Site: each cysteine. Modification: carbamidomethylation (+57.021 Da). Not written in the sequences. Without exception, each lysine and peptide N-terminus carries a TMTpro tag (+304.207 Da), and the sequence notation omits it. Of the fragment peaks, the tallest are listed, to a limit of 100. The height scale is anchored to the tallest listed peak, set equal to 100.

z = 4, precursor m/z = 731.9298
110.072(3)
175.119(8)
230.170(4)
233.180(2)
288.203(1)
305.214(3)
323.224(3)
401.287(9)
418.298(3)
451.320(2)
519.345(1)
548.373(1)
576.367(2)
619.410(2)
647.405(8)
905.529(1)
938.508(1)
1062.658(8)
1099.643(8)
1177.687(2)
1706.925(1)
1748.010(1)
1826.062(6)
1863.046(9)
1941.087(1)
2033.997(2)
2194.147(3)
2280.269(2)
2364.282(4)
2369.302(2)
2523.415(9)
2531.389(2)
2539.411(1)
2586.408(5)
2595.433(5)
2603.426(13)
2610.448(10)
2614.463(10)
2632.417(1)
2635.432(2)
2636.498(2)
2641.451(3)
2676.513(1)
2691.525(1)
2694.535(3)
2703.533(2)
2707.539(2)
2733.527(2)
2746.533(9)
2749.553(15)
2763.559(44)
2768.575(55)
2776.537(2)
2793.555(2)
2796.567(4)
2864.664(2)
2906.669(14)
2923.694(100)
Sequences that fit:
- ALRPLEDKSEDNKDILR [0.90]
Elemental formula: C109[13C]21H221N29[15N]6O39; Protein match: Major vault protein (MVP, A0A9F2NVN6); Protein positions: 336-352; Observed mass: 2923.690 Da; Residues whose order the peaks leave open: A1-R3, P4-E6, K8-E10, N12-D14
Labelled peaks: 175.119 (y1), 288.203 (y2), 401.287 (y3), 1062.658 (y6), 1177.687 (y7), 1826.062 (y10), 1941.087 (y11), 2280.269 (y14), 323.224 (b3++), 1099.643 (b7), 1748.010 (b10), 1863.046 (b11), 305.214 (cleaved tag)

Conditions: Species: Python bivittatus. The sample: material: heart ventricle tissue; mixed: pooled feeding timepoints (TMT multiplex). Proteins were subjected to digestion with trypsin. Instrument | Q Exactive HF-X. Charge deconvolution was applied to those fragments whose charge was readable.